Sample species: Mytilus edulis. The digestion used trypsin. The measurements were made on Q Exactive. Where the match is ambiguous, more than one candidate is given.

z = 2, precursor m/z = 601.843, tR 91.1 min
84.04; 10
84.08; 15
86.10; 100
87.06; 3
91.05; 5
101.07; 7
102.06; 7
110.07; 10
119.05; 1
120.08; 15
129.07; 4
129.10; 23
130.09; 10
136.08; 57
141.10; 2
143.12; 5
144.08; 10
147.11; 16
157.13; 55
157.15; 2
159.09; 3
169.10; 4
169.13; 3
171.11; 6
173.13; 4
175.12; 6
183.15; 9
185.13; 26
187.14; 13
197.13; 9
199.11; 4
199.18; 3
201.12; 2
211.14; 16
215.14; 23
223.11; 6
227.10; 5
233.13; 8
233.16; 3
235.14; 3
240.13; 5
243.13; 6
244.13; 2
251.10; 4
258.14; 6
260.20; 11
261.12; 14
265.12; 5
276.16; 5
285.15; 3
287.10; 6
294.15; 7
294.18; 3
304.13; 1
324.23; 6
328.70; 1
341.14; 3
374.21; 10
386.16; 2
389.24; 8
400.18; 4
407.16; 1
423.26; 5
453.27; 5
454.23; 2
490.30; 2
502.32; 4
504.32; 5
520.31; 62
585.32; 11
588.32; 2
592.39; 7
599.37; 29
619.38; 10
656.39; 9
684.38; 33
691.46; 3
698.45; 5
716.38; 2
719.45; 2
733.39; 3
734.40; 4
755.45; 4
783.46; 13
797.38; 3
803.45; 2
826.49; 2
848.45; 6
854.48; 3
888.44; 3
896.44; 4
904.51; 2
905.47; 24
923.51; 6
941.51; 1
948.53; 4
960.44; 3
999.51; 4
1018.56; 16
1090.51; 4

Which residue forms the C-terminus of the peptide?
K = lysine.

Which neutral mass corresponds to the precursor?
Applying (m/z − 1.00728) × 2 yields 1201.671 Da.

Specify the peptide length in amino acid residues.
Its length is 11 residues.

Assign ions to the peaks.
86.10 is Imm-L/I, 520.31 is y4, 136.08 is Imm-Y, 157.13 is a2, 185.13 is b2, 905.47 is y8, 129.10 is y1-H2O, 147.11 is y1, 1018.56 is y9, 84.08 is Imm-K-NH3, 261.12 is int. PY, 260.20 is y2, 619.38 is y5, 130.09 is y1-NH3, 374.21 is int. PYL, 197.13 is int. VP, 233.13 is int. PY-CO, 171.11 is int. LG, 848.45 is y7, 287.10 is int. GND, 143.12 is int. LG-CO, 423.26 is y3, 400.18 is int. LGND, 734.40 is y6, 285.15 is int. LGN, 169.13 is int. VP-CO, 87.06 is Imm-N, 888.44 is y8-NH3, 386.16 is int. GNDV

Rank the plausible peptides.
AILGNDVPYLK
Assignment confidence: confident, 99%

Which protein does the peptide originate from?
KDM8 (MEDL_11189, A0A8S3QSZ6), residues 549 to 559; number of other genes with the same peptide: 2.

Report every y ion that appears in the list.
y1, y2, y3, y4, y5, y6, y7, y8 and y9.

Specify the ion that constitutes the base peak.
What appears at m/z 86.10 is Imm-L/I, namely the immonium ion of leucine or isoleucine.

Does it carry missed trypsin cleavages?
Zero.